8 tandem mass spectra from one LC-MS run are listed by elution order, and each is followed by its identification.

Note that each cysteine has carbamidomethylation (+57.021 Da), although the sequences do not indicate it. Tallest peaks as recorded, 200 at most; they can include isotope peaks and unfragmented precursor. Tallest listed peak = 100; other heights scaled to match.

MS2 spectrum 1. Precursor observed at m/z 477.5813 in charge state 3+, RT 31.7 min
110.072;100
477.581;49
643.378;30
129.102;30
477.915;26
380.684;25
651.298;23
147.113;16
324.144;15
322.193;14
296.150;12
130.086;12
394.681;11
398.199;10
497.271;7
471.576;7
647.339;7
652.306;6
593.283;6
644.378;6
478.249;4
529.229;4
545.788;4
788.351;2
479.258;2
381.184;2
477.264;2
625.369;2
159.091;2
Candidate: HWQQAHPGDKVK, probability 99%
Chemical formula: C64H95N21O17
Organism: Pseudomonas putida
Peaks accounted for: 110.072 imm. H, 129.102 y1-H2O+, 130.086 y1-NH3+, 147.113 y1+, 159.091 imm. W, 296.150 a2+, 322.193 y6++, 324.144 b2+, 394.681 b6++, 471.576 p-H2O+++, 477.581 p+++, 477.915 p+++ iso1, 478.249 p+++ iso2, 497.271 int(PGDKV), 529.229 b9++, 545.788 y10-NH3++, 593.283 b10++, 625.369 y6-H2O+, 643.378 y6+, 644.378 y6+ iso1, 647.339 y11++, 651.298 b5+, 652.306 b5+ iso1, 788.351 b6+

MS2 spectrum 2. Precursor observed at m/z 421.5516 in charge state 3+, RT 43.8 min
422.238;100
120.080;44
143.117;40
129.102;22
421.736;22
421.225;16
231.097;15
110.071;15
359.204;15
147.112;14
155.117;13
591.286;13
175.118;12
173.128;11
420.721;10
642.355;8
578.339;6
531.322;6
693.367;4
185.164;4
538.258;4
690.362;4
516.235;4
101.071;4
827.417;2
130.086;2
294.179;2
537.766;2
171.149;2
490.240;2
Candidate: GIQHHVTMPSR, probability 98%
Chemical formula: C53H87N19O15S
Organism: Pseudomonas putida
Peaks accounted for: 101.071 imm. Q, 110.071 imm. H, 143.117 a2+, 175.118 y1+, 359.204 y3+, 490.240 y4+, 537.766 y9-H2O++, 538.258 y9-NH3++, 591.286 y5+, 690.362 y6+, 827.417 y7+

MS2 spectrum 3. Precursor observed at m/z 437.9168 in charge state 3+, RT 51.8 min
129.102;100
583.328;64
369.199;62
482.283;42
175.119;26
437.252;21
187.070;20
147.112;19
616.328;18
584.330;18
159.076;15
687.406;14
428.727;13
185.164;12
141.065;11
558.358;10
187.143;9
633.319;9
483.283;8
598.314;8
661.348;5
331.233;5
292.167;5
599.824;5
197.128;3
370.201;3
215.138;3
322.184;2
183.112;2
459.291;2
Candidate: IKESGTITLGHR, probability 99%
Chemical formula: C56H98N18O18
Organism: Pseudomonas putida
Peaks accounted for: 141.065 int(GT-H2O), 159.076 int(GT), 175.119 y1+, 187.143 int(TI-CO), 197.128 int(TI-H2O), 215.138 int(TI), 292.167 y5++, 369.199 y3+, 370.201 y3+ iso1, 482.283 y4+, 483.283 y4+ iso1, 583.328 y5+, 584.330 y5+ iso1, 598.314 b6-H2O+, 599.824 y11++, 616.328 b6+

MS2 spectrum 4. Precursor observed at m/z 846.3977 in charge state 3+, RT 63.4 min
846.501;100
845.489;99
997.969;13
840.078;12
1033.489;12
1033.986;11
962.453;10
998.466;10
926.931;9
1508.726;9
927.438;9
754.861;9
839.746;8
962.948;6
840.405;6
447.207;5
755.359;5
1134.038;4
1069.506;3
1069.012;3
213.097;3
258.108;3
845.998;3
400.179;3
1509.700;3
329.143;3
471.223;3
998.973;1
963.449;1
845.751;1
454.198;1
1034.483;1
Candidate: AAQEAAAASQEPALEAADEHKPHHG picked at isotope +1, probability 90%
Chemical formula: C106H162N34O39
Peaks accounted for: 213.097 y2+, 258.108 int(QE), 329.143 int(AQE), 400.179 b4+, 447.207 y4+, 454.198 b5-NH3+, 471.223 b5+, 754.861 y14++, 755.359 y14++ iso1, 926.931 y17++, 927.438 y17++ iso1, 962.453 y18++, 962.948 y18++ iso1, 963.449 y18++ iso2, 997.969 y19++, 998.466 y19++ iso1, 998.973 y19++ iso2, 1033.489 y20++, 1033.986 y20++ iso1, 1034.483 y20++ iso2, 1069.012 y21++, 1069.506 y21++ iso1, 1508.726 y14+, 1509.700 b16+

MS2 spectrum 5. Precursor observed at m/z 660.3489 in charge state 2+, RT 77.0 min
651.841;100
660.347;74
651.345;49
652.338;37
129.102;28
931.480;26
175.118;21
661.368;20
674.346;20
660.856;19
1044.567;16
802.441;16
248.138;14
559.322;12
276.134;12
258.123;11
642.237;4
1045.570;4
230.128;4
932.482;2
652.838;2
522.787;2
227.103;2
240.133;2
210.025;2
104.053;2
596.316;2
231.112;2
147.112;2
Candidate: QFIEKDAALER, probability 99%
Chemical formula: C58H94N16O19
Organism: Pseudomonas putida
Peaks accounted for: 175.118 y1+, 248.138 a2+, 258.123 b2-H2O+, 276.134 b2+, 522.787 y9++, 559.322 y5+, 596.316 y10++, 651.345 p-H2O++, 651.841 p-NH3++, 652.338 p-NH3++ iso1, 652.838 p-NH3++ iso2, 660.347 p++, 674.346 y6+, 802.441 y7+, 931.480 y8+, 932.482 y8+ iso1, 1044.567 y9+, 1045.570 y9+ iso1

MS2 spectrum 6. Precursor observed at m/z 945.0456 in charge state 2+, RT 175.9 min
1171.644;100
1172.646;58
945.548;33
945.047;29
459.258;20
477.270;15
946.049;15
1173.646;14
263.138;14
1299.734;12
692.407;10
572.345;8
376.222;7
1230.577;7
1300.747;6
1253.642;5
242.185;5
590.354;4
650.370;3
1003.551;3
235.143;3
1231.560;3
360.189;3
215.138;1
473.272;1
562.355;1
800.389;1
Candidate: VYLTLKPAPVDTGIVFR, probability 90%
Chemical formula: C90H145N21O23
Organism: Pseudomonas putida
Peaks accounted for: 215.138 int(LT), 235.143 a2+, 242.185 int(LK), 263.138 b2+, 376.222 b3+, 459.258 b4-H2O+, 477.270 b4+, 562.355 a5+, 572.345 b5-H2O+, 590.354 b5+, 650.370 y12++, 692.407 y6+, 945.047 p++, 945.548 p++ iso1, 946.049 p++ iso2, 1003.551 y9+, 1171.644 y11+, 1172.646 y11+ iso1, 1173.646 y11+ iso2, 1299.734 y12+, 1300.747 y12+ iso1

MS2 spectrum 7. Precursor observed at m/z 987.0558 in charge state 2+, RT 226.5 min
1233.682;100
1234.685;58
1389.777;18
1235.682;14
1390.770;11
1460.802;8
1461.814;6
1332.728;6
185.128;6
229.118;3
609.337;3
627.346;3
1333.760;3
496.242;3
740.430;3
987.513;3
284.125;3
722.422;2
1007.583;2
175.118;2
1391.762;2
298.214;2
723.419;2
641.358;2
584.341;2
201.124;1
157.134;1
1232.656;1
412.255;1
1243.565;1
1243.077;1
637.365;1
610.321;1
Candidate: ALLSQAGVPEGTVITLFTR, probability 90%
Chemical formula: C89H149N23O27
Organism: Pseudomonas putida
Peaks accounted for: 157.134 a2+, 175.118 y1+, 185.128 b2+, 201.124 int(LS), 284.125 int(PEG), 298.214 b3+, 584.341 b6+, 637.365 y5+, 641.358 b7+, 722.422 b8-H2O+, 723.419 b8-H2O+ iso1, 740.430 b8+, 1007.583 y9+, 1233.682 y11+, 1234.685 y11+ iso1, 1235.682 y11+ iso2, 1332.728 y12+, 1389.777 y13+, 1390.770 y13+ iso1, 1391.762 y13+ iso2, 1460.802 y14+, 1461.814 y14+ iso1

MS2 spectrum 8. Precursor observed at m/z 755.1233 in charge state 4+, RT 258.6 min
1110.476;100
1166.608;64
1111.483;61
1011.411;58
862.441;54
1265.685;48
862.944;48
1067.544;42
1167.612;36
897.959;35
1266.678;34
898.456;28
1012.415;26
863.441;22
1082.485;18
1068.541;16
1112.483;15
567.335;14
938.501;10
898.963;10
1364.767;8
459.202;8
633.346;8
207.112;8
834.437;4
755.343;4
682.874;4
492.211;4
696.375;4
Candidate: AYDADRDGFVIAGGGGMVVVEELEHALAR, probability 90%
Chemical formula: C131H205N37O43S
Organism: Pseudomonas putida
Peaks accounted for: 207.112 a2+, 567.335 y5+, 633.346 y11++, 682.874 y12++, 696.375 y6+, 862.441 y17++, 862.944 y17++ iso1, 863.441 y17++ iso2, 897.959 y18++, 898.456 y18++ iso1, 898.963 y18++ iso2, 938.501 y8+, 1011.411 b9+, 1012.415 b9+ iso1, 1067.544 y9+, 1068.541 y9+ iso1, 1082.485 a10+, 1110.476 b10+, 1111.483 b10+ iso1, 1112.483 b10+ iso2, 1166.608 y10+, 1167.612 y10+ iso1, 1265.685 y11+, 1266.678 y11+ iso1, 1364.767 y12+

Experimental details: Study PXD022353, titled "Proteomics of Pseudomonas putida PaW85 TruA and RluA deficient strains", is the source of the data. The sample is from Pseudomonas putida KT2440. Enzymatic digestion was performed using trypsin. Measurements were performed with LTQ Orbitrap XL as the instrument.